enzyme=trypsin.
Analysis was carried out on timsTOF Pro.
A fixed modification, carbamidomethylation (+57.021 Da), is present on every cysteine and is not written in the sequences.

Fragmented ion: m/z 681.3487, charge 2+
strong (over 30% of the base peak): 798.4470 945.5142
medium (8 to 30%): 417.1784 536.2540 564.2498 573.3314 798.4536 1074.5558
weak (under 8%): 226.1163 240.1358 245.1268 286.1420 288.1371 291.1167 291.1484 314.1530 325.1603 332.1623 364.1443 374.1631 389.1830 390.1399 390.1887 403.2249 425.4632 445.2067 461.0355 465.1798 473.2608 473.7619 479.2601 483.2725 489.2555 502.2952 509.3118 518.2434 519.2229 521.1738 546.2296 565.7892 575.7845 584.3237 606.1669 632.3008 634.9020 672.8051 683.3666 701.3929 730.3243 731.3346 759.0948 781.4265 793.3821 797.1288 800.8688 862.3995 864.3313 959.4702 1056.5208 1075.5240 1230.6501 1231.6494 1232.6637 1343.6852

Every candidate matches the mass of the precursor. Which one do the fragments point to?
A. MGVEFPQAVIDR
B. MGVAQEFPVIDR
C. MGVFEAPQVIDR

A: MGVEFPQAVIDR.

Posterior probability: 99%
Fragment annotation:
* 403.2249 = y3 +IDR
* 502.2952 = y4 +V
* 573.3314 = y5 +A
* 701.3929 = y6 +Q
* 798.4470 = y7 +P
* 945.5142 = y8 +F
* 473.2608 = y8^2
* 1074.5558 = y9 +E
* 1230.6501 = y11 +GV
* 288.1371 = b3 +MGV
* 417.1784 = b4 +E
* 564.2498 = b5 +F
* 959.4702 = b9
* 781.4265 = y7-17
* 546.2296 = b5-18
* 389.1830 = a4
* 536.2540 = a5
* 226.1163 = internal-PQ
* 245.1268 = internal-FP
* 286.1420 = internal-GVE
* 1231.6494 = y11+i